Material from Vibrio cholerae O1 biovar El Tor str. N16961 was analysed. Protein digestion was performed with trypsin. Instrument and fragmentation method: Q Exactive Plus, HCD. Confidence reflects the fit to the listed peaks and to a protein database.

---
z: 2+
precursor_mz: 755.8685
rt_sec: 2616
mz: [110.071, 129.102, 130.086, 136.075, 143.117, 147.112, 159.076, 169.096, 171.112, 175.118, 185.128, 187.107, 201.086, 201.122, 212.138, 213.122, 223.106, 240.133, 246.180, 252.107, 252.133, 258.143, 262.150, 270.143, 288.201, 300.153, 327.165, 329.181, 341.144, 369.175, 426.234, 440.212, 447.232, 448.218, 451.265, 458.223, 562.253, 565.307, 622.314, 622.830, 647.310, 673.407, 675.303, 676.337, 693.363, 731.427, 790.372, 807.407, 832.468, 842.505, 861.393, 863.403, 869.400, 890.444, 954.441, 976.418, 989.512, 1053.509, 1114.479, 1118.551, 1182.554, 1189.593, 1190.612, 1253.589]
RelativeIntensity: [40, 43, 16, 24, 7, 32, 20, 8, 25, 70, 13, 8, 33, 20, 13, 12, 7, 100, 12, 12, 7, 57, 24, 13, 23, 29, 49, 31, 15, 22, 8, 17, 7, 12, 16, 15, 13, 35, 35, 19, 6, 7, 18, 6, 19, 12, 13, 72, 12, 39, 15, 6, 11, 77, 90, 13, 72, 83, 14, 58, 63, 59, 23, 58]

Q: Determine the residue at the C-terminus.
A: It is arginine (R).

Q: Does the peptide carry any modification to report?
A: Yes. Mods: oxidation on M7.

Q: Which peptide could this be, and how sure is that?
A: ASVAEVM[+15.9949]NQNYIR, confident

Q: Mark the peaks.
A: 136.075 -> Y immonium; 143.117 -> VA-CO internal; 159.076 -> b2; 169.096 -> SV-H2O internal; 171.112 -> VA internal; 175.118 -> y1; 187.107 -> SV internal; 201.086 -> AE internal; 240.133 -> b3-H2O; 258.143 -> b3; 288.201 -> y2; 300.153 -> VAE internal; 329.181 -> b4; 440.212 -> b5-H2O; 451.265 -> y3; 458.223 -> b5; 565.307 -> y4; 676.337 -> y5-NH3; 693.363 -> y5; 807.407 -> y6; 890.444 -> y7-CH4SO; 954.441 -> y7; 989.512 -> y8-CH4SO; 1053.509 -> y8; 1118.551 -> y9-CH4SO; 1182.554 -> y9; 1189.593 -> y10-CH4SO; 1253.589 -> y10

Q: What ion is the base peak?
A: m/z 240.133 is assigned as b3-H2O, that is, the first 3 residues (ASV), charge 1+ after loss of water.

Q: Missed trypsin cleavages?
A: It has none.

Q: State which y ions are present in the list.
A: y1, y2, y3, y4, y5, y6, y7, y8, y9 and y10.

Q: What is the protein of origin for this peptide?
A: Peptide ABC transporter, permease protein (VC_1681, Q9KRG1), residues 203 to 215.